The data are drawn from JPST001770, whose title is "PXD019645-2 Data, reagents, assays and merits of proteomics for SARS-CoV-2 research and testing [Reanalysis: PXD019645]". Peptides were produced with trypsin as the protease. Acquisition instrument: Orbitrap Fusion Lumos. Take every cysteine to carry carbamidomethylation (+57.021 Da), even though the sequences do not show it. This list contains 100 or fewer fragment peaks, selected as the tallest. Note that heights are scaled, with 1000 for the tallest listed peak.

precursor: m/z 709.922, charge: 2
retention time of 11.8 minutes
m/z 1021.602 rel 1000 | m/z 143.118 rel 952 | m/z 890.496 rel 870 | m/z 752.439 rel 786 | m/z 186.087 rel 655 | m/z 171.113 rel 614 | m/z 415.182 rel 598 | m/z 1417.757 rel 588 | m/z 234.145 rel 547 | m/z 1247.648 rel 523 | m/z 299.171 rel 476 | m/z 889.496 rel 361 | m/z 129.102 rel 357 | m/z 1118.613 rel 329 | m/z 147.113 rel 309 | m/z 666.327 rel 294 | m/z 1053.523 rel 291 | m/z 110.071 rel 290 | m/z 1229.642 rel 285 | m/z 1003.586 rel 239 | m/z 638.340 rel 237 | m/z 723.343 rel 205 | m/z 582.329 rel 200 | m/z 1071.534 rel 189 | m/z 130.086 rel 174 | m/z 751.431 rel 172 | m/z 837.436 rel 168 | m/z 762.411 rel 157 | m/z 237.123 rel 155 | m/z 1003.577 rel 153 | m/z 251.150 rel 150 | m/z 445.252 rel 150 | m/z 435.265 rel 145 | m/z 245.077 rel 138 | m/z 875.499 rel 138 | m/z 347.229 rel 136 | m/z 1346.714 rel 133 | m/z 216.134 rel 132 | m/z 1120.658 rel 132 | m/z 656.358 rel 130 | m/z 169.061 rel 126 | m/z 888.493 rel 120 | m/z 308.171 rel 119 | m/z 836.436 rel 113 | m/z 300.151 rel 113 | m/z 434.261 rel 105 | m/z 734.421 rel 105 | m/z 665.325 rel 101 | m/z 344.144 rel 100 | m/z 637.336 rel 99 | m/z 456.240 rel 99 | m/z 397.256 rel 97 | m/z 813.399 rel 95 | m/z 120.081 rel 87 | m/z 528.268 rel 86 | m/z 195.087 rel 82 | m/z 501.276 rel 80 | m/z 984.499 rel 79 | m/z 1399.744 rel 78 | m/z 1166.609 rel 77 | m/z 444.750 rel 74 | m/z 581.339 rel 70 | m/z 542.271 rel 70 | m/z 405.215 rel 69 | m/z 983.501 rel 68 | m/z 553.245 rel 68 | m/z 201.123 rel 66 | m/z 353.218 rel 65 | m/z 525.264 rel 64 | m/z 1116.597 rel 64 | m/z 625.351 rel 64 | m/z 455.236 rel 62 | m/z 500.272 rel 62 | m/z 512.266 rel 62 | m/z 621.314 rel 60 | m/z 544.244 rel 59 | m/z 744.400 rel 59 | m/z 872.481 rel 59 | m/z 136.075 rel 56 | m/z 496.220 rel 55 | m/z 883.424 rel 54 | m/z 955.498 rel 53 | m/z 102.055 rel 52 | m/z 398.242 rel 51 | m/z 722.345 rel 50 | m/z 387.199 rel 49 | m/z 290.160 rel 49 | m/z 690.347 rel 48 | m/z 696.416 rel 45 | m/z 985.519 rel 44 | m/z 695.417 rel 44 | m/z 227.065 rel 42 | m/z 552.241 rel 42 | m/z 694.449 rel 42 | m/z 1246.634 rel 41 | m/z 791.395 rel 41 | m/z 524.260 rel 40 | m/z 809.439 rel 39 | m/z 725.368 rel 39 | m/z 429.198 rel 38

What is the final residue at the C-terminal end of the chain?
Lysine, written K.

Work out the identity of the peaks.
y9 (1021.602) | b2 (186.087) | b3 (299.171) | y1-H2O (129.102) | y1 (147.113) | immonium H (110.071) | y9-H2O (1003.586) | y1-NH3 (130.086) | y10 (1120.658) | b2-NH3 (169.061) | y3 (397.256) | int(PTELAL) (625.351) | immonium E (102.055) | b4 (398.242)

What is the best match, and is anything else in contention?
GQIVPTELALHLK
Estimated probability: 99%

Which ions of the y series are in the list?
y1, y3, y9 and y10.

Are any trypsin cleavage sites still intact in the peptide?
There are none.

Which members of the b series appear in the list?
b2, b3 and b4.